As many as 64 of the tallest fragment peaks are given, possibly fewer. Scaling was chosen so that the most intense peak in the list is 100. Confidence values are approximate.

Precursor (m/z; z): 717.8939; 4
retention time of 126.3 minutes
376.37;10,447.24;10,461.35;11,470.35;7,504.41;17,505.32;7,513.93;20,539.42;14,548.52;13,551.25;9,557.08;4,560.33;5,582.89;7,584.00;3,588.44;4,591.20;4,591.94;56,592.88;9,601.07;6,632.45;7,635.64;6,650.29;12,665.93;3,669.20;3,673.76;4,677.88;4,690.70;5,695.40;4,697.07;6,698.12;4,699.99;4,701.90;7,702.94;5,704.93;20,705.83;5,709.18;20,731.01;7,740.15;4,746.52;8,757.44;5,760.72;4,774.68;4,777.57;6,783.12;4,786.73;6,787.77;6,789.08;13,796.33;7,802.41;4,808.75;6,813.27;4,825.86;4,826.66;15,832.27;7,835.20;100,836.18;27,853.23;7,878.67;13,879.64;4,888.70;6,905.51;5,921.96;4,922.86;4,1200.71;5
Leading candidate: [TMT6plex]-APPPLSFSSSPPSPASSVSLNQGAK[TMT6plex]
ID confidence: 0.90
Next best: none
Modifications: a TMT 6/10/11-plex tag on the N-terminus and a TMT 6/10/11-plex tag on K25
Share of listed intensity explained: 41%
Cleavages seen: 8 of 24
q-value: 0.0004
Protein's organism: Homo sapiens
Residues whose order the peaks leave open: A1-S8, P11-L20
Fragment annotation:
- 835.20: y15++
- 591.94: b10-H2O++
- 513.93: b8++
- 504.41: y3
- 878.67: y16++
- 376.37: y1
- 447.24: y2
- 746.52: y5
- 505.32: y3 isotope
- 632.45: y4
- 1200.71: b10

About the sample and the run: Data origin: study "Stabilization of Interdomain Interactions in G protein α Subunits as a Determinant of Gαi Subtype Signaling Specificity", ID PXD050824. Material from Homo sapiens was analysed. The peptides result from digestion with trypsin. Acquisition details: instrument Orbitrap Fusion, fragmentation CID. Fragment tolerance: 0.5 m/z.